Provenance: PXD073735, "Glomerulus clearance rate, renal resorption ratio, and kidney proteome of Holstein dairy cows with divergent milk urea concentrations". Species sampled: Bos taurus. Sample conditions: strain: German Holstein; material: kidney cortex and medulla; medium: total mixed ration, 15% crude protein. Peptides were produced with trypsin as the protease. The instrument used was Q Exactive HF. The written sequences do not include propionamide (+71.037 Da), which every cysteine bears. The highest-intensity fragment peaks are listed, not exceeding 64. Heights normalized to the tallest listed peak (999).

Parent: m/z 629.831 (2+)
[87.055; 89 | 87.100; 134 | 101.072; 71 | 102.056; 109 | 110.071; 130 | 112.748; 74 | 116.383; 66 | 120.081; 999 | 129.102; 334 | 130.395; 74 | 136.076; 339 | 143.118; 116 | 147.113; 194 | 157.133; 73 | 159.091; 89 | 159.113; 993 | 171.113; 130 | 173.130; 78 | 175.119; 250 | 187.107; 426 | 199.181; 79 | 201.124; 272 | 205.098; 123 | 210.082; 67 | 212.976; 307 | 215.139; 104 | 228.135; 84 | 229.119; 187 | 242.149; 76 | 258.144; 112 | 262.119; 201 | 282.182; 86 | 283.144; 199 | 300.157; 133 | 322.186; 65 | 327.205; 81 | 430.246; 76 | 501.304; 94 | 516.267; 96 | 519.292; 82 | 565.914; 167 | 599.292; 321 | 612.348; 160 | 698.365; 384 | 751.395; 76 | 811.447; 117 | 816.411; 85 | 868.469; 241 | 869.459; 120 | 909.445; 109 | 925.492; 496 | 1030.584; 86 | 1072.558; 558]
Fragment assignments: 175.119 y1, 322.186 y2, 599.292 y4, 698.365 y5, 811.447 y6, 868.469 y7, 925.492 y8, 1072.558 y9, 187.107 b2, 159.113 a2, 143.118 int(GL-28), 171.113 int(GL), 205.098 int(FG), 228.135 int(GGL), 262.119 int(FGG), 327.205 int(LVN), 87.055 immonium N, 120.081 immonium F, 136.076 immonium Y
Candidate peptides:
1) SVFGGLVNYFR, high
Elemental formula: C60H87N15O15 | Precursor neutral mass: 1257.647 Da